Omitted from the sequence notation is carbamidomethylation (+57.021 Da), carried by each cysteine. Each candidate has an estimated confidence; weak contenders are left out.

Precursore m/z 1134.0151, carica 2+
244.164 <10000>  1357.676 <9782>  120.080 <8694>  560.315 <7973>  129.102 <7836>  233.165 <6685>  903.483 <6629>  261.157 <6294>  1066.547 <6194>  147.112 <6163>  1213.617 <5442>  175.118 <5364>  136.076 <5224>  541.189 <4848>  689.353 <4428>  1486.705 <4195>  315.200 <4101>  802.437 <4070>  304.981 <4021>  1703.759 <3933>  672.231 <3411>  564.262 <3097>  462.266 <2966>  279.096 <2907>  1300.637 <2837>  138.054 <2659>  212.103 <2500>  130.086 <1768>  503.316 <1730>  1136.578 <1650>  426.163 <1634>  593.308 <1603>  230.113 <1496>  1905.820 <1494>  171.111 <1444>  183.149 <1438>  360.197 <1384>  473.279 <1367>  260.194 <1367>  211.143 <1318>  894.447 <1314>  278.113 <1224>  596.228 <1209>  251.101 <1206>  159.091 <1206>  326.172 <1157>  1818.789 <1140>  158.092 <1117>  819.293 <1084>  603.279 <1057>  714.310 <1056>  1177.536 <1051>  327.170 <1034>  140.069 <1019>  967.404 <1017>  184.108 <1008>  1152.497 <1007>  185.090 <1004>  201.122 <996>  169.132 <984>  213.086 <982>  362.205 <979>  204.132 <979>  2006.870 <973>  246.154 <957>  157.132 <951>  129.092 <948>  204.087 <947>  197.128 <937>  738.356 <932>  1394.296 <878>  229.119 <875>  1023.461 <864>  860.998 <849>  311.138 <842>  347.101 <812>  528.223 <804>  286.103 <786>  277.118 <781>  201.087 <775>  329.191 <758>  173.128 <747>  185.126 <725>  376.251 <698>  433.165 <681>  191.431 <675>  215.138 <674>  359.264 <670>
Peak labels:
175.12 y1 +R
246.15 y2 +A
360.20 y3 +N
473.28 y4 +L
560.32 y5 +S
689.35 y6 +E
802.44 y7 +L
903.48 y8 +T
1066.55 y9 +Y
1213.62 y10 +F
1300.64 y11 +S
1357.68 y12 +G
1486.71 y13 +E
1703.76 y15 +GC
1818.79 y16 +D
1905.82 y17 +S
2006.87 y18 +T
261.16 b2 +LF
362.21 b3 +T
564.26 b5 +SD
158.09 y1-NH3
603.28 b6-H2O
233.17 a2
173.13 internal SL-CO
197.13 internal TL-H2O
201.12 internal SL
215.14 internal TL
311.14 internal FY
347.10 internal GCE
120.08 immonium F
136.08 immonium Y
Possible sequences: {"LFTSDGCEGSFYTLESLNAR": "99%"}
PTMs: only the fixed ones | Molecular formula: C98H147N25O35S | Monoisotopic mass: 2266.0212 Da | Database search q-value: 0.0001 | From protein: Huntingtin (Htt, P42859) | Residues: 1781-1800 | Measured neutral mass: 2266.016 Da | Residues whose order the peaks leave open: L1-F2, G6-C7

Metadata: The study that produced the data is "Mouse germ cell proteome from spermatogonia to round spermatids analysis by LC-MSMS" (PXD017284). Organism: Mus musculus. Experimental condition: material: male germ cells; fraction: fraction 3. Cleaved with trypsin. Setup: Q Exactive HF, HCD.